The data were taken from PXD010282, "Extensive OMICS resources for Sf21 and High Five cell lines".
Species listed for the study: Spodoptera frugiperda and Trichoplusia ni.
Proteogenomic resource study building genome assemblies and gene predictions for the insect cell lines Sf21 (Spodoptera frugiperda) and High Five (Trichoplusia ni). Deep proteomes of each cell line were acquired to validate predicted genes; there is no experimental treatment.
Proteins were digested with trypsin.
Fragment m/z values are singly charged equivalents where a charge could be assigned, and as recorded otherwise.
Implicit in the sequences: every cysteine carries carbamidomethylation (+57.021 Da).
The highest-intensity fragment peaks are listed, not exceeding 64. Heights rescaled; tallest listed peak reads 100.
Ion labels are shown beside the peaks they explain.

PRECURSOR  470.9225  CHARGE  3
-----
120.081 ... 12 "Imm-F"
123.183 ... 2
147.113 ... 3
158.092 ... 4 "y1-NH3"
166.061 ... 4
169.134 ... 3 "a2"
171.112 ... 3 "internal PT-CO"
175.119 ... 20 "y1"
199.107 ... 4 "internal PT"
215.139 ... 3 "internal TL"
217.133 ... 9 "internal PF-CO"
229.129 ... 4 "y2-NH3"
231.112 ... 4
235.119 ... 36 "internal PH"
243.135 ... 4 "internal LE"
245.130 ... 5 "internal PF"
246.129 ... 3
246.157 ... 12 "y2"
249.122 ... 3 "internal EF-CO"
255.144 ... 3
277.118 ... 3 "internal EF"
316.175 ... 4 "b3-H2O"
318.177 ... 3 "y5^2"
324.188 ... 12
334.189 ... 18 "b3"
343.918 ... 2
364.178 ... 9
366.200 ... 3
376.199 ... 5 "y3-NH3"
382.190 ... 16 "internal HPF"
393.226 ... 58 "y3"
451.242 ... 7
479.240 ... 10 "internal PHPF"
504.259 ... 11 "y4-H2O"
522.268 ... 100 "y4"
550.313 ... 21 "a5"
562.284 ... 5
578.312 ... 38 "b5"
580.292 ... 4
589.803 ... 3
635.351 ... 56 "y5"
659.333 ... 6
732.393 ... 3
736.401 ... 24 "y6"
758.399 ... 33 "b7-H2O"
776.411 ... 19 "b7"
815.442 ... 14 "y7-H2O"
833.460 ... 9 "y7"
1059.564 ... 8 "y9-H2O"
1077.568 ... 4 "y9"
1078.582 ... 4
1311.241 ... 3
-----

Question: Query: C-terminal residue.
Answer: Residue: arginine (R).

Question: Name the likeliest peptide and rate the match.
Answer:
1) VPHPFPTLEFAR (prob. 0.99)

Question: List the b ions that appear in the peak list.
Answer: b3, b5 and b7.

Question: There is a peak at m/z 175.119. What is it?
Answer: For m/z 175.119, the assignment is y1: the last residue (R), charge 1+.

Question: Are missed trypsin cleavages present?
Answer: No.